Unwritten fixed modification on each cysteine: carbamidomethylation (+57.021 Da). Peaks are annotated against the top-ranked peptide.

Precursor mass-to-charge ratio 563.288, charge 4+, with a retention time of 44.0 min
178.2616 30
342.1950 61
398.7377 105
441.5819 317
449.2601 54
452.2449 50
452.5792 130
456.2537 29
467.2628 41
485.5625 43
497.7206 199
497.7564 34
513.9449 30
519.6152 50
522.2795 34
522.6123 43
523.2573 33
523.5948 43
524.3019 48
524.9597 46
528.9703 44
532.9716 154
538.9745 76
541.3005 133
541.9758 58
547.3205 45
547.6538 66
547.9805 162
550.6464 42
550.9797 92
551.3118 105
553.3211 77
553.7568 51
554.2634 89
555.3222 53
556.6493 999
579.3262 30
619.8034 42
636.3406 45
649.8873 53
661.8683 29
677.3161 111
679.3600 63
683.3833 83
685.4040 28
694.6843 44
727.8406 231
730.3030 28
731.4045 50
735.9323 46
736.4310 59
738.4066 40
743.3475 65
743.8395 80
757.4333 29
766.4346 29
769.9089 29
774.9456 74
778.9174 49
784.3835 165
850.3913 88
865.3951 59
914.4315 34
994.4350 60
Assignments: b(6)(2+) (342.1950), b(7)(2+) (398.7377), b(8)(2+) (449.2601), b(4) (456.2537), y(13)(3+) (485.5625), y(14)(3+) (523.2573), y(14)(3+) iso1 (523.5948), b(5) (555.3222), y(11)(2+) (619.8034), y(12)(2+) (677.3161), b(6) (683.3833), y(13)(2+) (727.8406), y(14)(2+) (784.3835)
Candidates, best first:
1. RALDVQITDAANESKDNVKY (probable)
Elemental formula: C95H156N28O35
Theoretical neutral mass: 2249.1288 Da
Bonds covered: 6 of 19
Protein's organism: Chlamydomonas reinhardtii

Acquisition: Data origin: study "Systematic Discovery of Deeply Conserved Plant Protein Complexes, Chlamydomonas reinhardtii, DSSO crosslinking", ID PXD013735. Species of origin: Chlamydomonas reinhardtii. Conditions of this sample: run type: fraction series; strain: UTEX 90; material: whole-cell native extract; treatment: DSSO crosslinking (0.5 mM, 1 hour); extract: size exclusion chromatography fraction of native extract; fraction: SEC fraction 6. Protease used: chymotrypsin. Instrument: Orbitrap Fusion Lumos (fragmentation by CID).